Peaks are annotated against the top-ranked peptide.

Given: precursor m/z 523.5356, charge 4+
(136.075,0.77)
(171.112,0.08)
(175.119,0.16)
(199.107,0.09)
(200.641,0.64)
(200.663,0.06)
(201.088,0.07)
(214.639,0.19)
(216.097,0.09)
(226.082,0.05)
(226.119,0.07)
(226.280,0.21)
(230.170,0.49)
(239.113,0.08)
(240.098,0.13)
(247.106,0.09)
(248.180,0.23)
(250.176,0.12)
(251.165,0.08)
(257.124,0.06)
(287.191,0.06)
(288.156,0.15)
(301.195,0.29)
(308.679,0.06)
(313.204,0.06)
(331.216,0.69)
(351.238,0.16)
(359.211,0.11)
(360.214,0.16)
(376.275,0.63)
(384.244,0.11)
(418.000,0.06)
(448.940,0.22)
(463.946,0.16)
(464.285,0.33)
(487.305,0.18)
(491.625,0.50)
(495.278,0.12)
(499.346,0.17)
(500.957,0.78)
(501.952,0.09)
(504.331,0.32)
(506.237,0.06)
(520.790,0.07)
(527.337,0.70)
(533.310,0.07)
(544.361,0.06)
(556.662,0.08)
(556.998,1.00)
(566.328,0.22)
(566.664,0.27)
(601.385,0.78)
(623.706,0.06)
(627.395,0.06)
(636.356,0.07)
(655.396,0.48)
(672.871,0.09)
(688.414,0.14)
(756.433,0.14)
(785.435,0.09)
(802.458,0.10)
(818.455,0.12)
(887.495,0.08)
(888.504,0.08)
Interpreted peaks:
| m/z | ion |
|---|---|
| 376.275 | y1 +K(tmt) |
| 504.331 | y2 +Q |
| 601.385 | y3 +P |
| 301.195 | y3 2+ |
| 688.414 | y4 +S |
| 802.458 | y5 +N |
| 331.216 | b1 +(tmt)-T |
| 527.337 | b3 +PV |
| 655.396 | b4 +Q |
| 818.455 | b5 +Y |
| 487.305 | y2-NH3 |
| 785.435 | y5-NH3 |
| 520.790 | y7-H2O 2+ |
| 499.346 | a3 |
| 216.097 | internal SQ |
| 226.119 | internal PQ |
| 257.124 | internal QQ |
| 136.075 | immonium Y |
| 230.170 | tag ion |
Call: (tmt)-TPVQYSQQQNSPQK(tmt), secure
Monoisotopic mass: 2090.1162 Da
Error: -1.4 ppm
Explained intensity: 45%
Backbone bonds with an ion: 9 of 13
Source protein: Proliferation marker protein Ki-67 (MKI67, P46013)
Taxon: Homo sapiens

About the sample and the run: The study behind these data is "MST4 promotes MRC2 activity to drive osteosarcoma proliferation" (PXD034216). Sample from Homo sapiens. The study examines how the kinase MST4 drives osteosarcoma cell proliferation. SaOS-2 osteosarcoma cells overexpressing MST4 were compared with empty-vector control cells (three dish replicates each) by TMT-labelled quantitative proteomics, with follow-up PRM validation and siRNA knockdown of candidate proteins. The sample: strain: SaOS-2; material: osteosarcoma cells; tmt mix: MST4 overexpression and empty vector control, three replicates each. Digestion protease: trypsin. Measured on Orbitrap Fusion (HCD).